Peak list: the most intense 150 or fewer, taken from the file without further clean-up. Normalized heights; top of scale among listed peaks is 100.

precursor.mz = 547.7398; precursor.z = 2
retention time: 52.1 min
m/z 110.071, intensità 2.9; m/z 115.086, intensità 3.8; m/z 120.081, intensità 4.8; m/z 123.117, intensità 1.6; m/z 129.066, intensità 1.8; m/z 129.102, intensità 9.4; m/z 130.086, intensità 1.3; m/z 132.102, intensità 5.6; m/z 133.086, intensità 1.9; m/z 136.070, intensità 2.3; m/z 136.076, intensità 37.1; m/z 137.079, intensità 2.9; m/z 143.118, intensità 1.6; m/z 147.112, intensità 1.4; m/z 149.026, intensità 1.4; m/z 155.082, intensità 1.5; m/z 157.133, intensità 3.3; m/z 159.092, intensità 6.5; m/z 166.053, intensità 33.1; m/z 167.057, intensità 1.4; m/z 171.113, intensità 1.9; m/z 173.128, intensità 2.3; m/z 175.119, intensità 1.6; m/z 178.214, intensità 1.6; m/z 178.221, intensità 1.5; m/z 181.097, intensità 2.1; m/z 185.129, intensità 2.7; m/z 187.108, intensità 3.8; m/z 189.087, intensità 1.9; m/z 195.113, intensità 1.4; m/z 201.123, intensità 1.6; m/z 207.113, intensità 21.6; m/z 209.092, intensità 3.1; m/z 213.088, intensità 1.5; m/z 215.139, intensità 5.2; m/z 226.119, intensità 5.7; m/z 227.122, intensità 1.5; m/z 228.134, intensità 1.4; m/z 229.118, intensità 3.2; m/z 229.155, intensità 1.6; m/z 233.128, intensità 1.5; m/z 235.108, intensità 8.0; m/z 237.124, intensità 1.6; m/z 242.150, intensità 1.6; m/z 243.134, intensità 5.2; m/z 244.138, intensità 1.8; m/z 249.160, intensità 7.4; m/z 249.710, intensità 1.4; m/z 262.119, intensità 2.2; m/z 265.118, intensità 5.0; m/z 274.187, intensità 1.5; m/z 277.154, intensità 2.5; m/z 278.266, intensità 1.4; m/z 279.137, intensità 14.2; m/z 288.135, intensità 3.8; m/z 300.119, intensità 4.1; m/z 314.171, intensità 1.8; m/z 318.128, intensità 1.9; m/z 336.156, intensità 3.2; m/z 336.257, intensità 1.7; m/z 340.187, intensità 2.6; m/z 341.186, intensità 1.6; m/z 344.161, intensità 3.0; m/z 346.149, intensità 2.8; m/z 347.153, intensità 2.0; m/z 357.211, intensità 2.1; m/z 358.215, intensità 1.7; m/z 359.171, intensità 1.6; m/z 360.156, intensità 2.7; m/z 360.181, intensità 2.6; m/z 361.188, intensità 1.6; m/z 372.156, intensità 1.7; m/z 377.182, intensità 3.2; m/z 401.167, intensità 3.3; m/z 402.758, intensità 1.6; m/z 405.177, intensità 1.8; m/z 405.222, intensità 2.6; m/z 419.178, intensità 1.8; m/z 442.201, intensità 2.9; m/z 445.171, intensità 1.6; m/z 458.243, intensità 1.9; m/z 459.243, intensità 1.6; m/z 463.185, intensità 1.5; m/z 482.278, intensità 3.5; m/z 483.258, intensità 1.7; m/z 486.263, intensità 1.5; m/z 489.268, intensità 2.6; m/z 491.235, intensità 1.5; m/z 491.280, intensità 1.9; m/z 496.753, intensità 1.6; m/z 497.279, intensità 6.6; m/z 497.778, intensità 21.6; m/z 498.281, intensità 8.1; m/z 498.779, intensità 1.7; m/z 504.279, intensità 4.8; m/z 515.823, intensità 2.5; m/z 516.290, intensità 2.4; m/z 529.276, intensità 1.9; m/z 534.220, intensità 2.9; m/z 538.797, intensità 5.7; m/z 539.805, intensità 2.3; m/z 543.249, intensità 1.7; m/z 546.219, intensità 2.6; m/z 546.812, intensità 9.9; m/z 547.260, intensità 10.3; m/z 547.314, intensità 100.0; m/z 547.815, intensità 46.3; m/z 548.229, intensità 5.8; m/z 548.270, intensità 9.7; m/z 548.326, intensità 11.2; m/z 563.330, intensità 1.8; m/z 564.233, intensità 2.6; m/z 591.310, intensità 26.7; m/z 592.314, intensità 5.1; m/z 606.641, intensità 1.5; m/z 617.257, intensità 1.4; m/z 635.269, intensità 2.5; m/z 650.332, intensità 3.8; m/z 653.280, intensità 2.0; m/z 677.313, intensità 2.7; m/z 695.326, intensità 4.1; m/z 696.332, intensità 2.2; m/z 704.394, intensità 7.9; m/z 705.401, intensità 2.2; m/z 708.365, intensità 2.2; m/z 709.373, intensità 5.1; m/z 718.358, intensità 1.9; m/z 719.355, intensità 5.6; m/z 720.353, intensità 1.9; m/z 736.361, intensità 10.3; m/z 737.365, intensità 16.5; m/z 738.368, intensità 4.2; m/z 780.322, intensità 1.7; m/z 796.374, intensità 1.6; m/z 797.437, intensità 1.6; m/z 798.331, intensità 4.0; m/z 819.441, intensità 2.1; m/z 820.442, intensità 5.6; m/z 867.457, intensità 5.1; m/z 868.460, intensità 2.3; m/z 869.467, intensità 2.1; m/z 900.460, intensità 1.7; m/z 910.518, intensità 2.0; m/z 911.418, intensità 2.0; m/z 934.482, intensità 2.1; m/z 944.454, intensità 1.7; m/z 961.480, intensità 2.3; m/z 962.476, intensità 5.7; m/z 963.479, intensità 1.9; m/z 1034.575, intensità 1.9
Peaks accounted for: 166.053: y1 +M[+15.9949], 279.137: y2 +L, 442.201: y3 +Y, 543.249: y4 +T, 235.108: b2 +AY, 336.156: b3 +T, 653.280: b6 +SET, 215.139: y2-64, 695.326: y6-64, 796.374: y7-64, 405.177: b4-18, 534.220: b5-18, 635.269: b6-18, 798.331: b7-18, 911.418: b8-18, 207.113: a2, 300.119: internal TSE-18, 318.128: internal TSE, 419.178: internal TSET, 136.076: immonium Y, 137.079: immonium Y isotope, 167.057: y1 isotope, 696.332: y6-64 isotope
Best hit: AYTSETYLM[+15.9949] - confident, 99%
PTMs: oxidation on M9
Elemental formula: C48H71N9O18S
Monoisotopic mass: 1093.4638 Da
Precursor mass error: +1.2 ppm
Share of listed intensity explained: 22%
Backbone bonds with an ion: 6 of 8
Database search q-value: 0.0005
Residues the ladder does not order: A1-Y2, S4-E5
Probably co-isolated: EPYLSSREI (2+, m/z 547.28): 132.102: y1, 504.279: y4, 591.310: y5, 677.313: b6, 704.394: y6, 867.457: y7

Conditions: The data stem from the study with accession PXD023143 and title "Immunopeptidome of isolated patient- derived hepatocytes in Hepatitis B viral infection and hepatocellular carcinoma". Sample source (organism): Homo sapiens. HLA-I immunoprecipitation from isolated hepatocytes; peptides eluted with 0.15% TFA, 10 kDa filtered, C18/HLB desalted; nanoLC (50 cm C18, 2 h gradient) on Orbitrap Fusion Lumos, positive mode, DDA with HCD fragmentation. No protease digestion was performed before the peptides were measured. Instrument: Orbitrap Fusion Lumos, HCD.